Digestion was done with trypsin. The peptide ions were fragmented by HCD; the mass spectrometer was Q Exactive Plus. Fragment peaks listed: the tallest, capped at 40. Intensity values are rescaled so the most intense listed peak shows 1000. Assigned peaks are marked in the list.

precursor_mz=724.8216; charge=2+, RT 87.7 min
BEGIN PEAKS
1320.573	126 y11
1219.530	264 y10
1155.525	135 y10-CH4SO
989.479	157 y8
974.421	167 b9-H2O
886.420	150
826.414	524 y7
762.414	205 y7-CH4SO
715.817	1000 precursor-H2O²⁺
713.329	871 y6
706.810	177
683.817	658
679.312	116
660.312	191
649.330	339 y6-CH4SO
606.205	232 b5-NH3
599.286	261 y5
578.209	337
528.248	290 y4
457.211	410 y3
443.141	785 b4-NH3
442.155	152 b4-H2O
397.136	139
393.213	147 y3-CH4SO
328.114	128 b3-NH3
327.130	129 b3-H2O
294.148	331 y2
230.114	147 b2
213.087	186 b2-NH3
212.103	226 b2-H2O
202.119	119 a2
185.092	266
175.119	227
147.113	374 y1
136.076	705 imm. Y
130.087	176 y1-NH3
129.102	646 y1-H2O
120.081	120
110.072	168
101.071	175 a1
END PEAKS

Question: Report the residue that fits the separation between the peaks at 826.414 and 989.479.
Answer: The spacing of 163.065 matches tyrosine (Y), whose residue mass is 163.063.

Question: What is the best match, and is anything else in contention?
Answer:
1) QTDDYINAAYM[Oxidation]K [0.99]

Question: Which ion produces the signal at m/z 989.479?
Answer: m/z 989.479 is y8: the last 8 residues (YINAAYMK), charge 1+.